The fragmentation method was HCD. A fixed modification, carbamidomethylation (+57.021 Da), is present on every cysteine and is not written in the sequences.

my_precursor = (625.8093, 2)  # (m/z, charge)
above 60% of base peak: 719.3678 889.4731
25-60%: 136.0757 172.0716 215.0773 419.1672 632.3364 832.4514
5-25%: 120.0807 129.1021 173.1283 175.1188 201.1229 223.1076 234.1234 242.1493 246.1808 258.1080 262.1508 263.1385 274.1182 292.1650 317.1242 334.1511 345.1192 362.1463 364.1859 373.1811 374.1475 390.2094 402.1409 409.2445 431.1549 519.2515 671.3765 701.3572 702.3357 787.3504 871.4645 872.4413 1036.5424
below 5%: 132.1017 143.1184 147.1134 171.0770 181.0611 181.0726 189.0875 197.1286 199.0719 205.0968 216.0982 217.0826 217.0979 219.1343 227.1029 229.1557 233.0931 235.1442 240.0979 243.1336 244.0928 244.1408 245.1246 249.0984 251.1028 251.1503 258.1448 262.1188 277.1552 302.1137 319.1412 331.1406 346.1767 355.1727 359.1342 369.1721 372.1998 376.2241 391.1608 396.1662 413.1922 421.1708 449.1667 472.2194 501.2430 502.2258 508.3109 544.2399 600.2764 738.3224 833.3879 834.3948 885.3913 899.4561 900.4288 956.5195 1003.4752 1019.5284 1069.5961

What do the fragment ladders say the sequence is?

The uncharged mass of the precursor at m/z 625.8093 (2+) is 1249.604 Da.

y ions in order from the C-terminus, measured from water plus a proton (19.018):
y1 175.1188: +156.1010 = R
y2 262.1508: +87.0320 = S
y3 390.2094: +128.0586 = Q
y4 519.2515: +129.0421 = E
y5 632.3364: +113.0849 = L/I
y6 719.3678: +87.0314 = S
y7 832.4514: +113.0836 = L/I
y8 889.4731: +57.0217 = G
y9 1036.5424: +147.0693 = F
From: last y ion; to: whole peptide (MH+); difference: 214.07 = a gap (residues unknown)

b ions, from the N-terminus, starting at a proton (1.007):
b 215.0773: +214.0700 = a gap (residues unknown)
b 362.1463: +147.0690 = F
b 419.1672: +57.0209 = G

These singly charged ions give only part of the sequence: (214.0700 Da)FGLSLEQSR. L is written for L/I.

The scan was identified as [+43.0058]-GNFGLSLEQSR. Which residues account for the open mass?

The gap of 214.0700 is [+43.0058]-GN, calculated 214.070.
Its calculated mass is 1249.605 Da, and the precursor gives 1249.604.

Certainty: confident, 99%
Assignments: 175.1188 [y1], 262.1508 [y2], 390.2094 [y3], 519.2515 [y4], 632.3364 [y5], 719.3678 [y6], 832.4514 [y7], 889.4731 [y8], 1036.5424 [y9], 215.0773 [b2], 362.1463 [b3], 419.1672 [b4], 244.1408 [y2-H2O], 245.1246 [y2-NH3], 372.1998 [y3-H2O], 373.1811 [y3-NH3], 501.2430 [y4-H2O], 502.2258 [y4-NH3], 701.3572 [y6-H2O], 702.3357 [y6-NH3], 871.4645 [y8-H2O], 872.4413 [y8-NH3], 345.1192 [b3-NH3], 402.1409 [b4-NH3], 334.1511 [a3], 173.1283 [int. LS-CO], 201.1229 [int. LS], 205.0968 [int. FG], 216.0982 [int. QS], 234.1234 [int. NF-CO], 240.0979 [int. EQ-H2O], 243.1336 [int. LE], 258.1080 [int. EQ], 258.1448 [int. GLS], 262.1188 [int. NF], 319.1412 [int. NFG], 120.0807 [imm(F)]